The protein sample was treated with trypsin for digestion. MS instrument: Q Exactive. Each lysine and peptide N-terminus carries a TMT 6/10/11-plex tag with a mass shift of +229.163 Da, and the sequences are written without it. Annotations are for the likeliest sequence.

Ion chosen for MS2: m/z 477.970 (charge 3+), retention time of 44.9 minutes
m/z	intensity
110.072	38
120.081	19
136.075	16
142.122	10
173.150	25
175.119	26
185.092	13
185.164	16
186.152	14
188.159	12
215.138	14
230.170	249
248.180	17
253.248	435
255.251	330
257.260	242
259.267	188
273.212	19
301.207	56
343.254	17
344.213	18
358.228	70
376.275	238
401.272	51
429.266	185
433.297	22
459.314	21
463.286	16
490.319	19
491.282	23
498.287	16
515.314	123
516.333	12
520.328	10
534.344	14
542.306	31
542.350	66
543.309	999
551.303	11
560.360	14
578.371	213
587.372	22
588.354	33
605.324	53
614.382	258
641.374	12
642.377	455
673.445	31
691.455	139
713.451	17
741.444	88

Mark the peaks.
376.275	y1
578.371	y3
691.455	y4
301.207	b1
358.228	b2
429.266	b3
543.309	b4
642.377	b5
741.444	b6
459.314	y2-H2O
560.360	y3-H2O
673.445	y4-H2O
273.212	a1
401.272	a3
515.314	a4
614.382	a5
713.451	a6
215.138	int. LT
230.170	whole tag

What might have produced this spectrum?
1) AGANVVLTTK (confident)